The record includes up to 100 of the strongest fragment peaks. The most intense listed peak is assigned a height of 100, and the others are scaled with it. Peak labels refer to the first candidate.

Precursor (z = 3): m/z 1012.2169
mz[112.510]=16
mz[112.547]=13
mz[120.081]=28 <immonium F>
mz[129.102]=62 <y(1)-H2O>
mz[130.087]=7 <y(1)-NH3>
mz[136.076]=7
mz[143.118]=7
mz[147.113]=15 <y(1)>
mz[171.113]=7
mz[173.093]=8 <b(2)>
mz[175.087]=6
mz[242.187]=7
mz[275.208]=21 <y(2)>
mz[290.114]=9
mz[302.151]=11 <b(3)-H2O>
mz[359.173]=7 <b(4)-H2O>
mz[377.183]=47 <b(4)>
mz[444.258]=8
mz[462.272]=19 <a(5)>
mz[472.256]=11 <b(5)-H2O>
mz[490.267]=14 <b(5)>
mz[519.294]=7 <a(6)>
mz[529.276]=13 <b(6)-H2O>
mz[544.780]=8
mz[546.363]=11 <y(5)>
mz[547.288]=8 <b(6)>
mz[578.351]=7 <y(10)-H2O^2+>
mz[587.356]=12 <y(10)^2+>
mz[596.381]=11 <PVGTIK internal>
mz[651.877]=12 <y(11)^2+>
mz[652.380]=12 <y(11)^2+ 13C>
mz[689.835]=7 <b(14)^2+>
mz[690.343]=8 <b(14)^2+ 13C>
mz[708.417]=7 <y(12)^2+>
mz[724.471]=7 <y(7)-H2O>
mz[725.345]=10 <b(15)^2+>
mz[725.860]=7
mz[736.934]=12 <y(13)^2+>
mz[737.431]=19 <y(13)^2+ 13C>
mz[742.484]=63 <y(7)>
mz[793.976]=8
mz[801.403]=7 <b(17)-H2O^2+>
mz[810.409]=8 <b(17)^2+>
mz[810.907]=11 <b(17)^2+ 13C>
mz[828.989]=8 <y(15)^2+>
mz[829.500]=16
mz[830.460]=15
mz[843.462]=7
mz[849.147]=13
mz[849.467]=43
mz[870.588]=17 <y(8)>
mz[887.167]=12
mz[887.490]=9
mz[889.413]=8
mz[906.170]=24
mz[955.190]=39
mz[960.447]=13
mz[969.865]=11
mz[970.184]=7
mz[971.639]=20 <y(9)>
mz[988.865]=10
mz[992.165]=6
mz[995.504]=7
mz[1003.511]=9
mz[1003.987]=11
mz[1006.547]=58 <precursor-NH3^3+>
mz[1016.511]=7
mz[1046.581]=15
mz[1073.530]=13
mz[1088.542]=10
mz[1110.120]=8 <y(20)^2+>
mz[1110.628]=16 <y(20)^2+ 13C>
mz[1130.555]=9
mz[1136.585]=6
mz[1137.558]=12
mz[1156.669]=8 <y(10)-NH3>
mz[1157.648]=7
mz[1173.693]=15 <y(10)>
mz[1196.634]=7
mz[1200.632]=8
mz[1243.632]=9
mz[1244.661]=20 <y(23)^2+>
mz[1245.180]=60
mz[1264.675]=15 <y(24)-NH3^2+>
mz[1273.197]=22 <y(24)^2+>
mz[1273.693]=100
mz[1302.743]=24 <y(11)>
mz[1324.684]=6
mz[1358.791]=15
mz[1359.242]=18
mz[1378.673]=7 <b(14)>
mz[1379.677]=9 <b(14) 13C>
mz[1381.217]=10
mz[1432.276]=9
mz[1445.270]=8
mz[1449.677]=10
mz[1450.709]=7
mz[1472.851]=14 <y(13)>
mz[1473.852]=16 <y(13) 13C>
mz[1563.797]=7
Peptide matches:
1. ATFGIGPGDKATFDALGIEW(ox)TKPVGTIKK [0.90]
Mass error: +3.7 ppm
Cleavages seen: 17 of 28
Protein: 5,10-methylenetetrahydromethanopterin reductase (mer, Q6M159)
Position in protein: 88-116
Neutral mass: 3033.629 Da
Residues whose order the peaks leave open: A1-T2, F3-G4, P7-D9, K10-D14, P23-V24, G25-I27

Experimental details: Species in the dataset: Nitratidesulfovibrio vulgaris str. Hildenborough and Methanococcus maripaludis S2. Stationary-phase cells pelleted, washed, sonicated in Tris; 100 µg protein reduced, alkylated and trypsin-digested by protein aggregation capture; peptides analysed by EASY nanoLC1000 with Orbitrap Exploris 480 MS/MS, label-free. For digestion, trypsin was used. Note that the data were acquired on Orbitrap Exploris 480 with HCD fragmentation.